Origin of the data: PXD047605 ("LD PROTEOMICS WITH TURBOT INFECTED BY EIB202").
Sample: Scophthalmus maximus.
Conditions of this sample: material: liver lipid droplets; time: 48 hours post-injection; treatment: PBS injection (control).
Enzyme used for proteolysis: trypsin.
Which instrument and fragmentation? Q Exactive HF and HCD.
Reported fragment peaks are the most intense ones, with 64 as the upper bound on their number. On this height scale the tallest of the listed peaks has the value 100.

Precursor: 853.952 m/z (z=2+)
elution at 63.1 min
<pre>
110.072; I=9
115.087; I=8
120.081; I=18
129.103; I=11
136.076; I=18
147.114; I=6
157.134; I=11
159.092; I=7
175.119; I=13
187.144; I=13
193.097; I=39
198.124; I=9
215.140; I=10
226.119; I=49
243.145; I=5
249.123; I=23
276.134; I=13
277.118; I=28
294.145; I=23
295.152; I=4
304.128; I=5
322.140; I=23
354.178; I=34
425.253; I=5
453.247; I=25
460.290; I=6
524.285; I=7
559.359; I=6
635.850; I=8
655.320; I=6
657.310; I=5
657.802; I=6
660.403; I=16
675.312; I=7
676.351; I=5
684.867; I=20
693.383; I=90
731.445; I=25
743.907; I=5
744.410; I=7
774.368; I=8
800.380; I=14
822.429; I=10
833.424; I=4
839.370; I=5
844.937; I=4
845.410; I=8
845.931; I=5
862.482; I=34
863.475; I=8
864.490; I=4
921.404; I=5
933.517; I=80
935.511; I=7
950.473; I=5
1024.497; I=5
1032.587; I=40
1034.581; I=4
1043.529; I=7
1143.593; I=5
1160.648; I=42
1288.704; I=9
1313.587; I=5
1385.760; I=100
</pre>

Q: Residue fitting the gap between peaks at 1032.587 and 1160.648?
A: For a gap of 128.061, the match is glutamine (Q), with residue mass 128.059.

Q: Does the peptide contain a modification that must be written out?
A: Yes, the peptide bears carbamidomethylation on the N-terminus.

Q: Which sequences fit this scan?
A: [Carbamidomethyl]-YTPQQVAMATVTALR, 85%

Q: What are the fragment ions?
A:
Imm-Y	136.08
y1	175.12
a1	193.10
int(PQ-CO)	198.12
int(PQ)	226.12
a2	294.15
b2-H2O	304.13
b2	322.14
int(PQQ)	354.18
int(PQQV)	453.25
y4	460.29
int(PQQVA)	524.29
y5	559.36
y12-H2O 2+	635.85
int(PQQVAM)	655.32
y6	660.40
b5	675.31
y13-NH3 2+	684.87
y13 2+	693.38
y7	731.45
y14 2+	743.91
y14 2+ 13C	744.41
parent-H2O 2+	844.94
b7	845.41
y8	862.48
y9	933.52
y10	1032.59
y11	1160.65
y12	1288.70
y13	1385.76